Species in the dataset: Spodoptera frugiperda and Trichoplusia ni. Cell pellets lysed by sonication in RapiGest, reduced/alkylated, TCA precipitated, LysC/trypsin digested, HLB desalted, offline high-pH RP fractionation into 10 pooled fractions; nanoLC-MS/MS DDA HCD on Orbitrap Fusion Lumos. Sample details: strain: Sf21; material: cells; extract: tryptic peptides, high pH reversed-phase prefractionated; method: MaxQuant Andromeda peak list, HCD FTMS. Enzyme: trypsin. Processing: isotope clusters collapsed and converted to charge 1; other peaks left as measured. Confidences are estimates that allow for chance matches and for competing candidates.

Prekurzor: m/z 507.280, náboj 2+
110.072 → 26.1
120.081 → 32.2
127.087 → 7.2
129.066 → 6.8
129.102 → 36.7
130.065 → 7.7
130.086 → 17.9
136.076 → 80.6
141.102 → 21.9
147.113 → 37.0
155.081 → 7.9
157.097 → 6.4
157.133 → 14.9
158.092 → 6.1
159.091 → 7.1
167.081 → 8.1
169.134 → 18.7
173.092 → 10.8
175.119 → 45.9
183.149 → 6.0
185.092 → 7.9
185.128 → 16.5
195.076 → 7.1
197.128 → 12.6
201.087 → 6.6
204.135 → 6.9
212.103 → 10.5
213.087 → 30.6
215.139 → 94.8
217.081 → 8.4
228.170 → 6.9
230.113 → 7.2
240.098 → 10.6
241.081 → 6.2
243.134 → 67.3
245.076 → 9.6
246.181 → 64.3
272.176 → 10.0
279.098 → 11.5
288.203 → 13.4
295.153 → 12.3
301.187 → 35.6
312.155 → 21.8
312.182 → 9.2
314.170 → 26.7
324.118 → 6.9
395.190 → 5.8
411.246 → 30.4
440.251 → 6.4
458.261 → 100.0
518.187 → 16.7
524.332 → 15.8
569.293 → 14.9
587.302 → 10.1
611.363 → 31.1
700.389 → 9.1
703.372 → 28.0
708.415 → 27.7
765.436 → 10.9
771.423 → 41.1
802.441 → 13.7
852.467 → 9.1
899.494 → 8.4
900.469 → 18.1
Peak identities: 129.102 -> y1-H2O | 130.086 -> y1-NH3 | 147.113 -> y1 | 215.139 -> a2 | 228.170 -> y2-H2O | 243.134 -> b2 | 246.181 -> y2 | 312.155 -> int PDV | 314.170 -> b3 | 440.251 -> y4-H2O | 458.261 -> y4 | 569.293 -> y5-H2O | 587.302 -> y5 | 700.389 -> y6 | 771.423 -> y7 | 900.469 -> y8
Best candidate: IEALEPDVK
Match probability: 99%
Next best: none
Modified residues: none | Elemental formula: C45H76N10O16 | Intensity explained: 43% | Backbone bonds with an ion: 7 of 8 | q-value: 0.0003